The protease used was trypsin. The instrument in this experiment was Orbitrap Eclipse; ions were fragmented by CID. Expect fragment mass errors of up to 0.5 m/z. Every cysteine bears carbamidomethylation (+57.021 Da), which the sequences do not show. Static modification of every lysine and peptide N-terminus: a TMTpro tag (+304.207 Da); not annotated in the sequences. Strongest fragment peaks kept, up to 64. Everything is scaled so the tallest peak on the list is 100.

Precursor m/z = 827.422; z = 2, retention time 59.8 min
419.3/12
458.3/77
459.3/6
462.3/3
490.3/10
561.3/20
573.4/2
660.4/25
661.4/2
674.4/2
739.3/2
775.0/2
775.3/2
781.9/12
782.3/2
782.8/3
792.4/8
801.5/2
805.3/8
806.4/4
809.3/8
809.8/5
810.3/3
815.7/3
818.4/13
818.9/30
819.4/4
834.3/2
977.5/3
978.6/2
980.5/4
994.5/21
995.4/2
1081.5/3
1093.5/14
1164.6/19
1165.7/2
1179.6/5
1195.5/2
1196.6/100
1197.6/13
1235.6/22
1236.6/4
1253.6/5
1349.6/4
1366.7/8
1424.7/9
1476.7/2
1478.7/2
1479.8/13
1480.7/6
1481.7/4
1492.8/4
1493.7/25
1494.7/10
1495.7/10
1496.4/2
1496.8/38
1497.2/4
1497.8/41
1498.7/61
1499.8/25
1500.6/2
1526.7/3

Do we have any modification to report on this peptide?
No modification to report.

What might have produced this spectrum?
NAAVCCTDGILR, firm, 99%

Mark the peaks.
419.3: b1, 458.3: y4, 459.3: y4+i, 462.3: a2, 490.3: b2, 561.3: b3, 573.4: y5, 660.4: b4, 661.4: b4+i, 674.4: y6, 792.4: a5, 818.4: precursor-H2O^2, 977.5: y8-NH3, 978.6: y8-NH3+i, 980.5: b6, 994.5: y8, 995.4: y8+i, 1081.5: b7, 1093.5: y9, 1164.6: y10, 1165.7: y10+i, 1179.6: b8-NH3, 1196.6: b8, 1197.6: b8+i, 1235.6: y11, 1253.6: b9, 1349.6: b10-NH3, 1366.7: b10, 1479.8: b11, 1480.7: b11+i

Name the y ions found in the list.
y4, y5, y6, y8, y9, y10 and y11.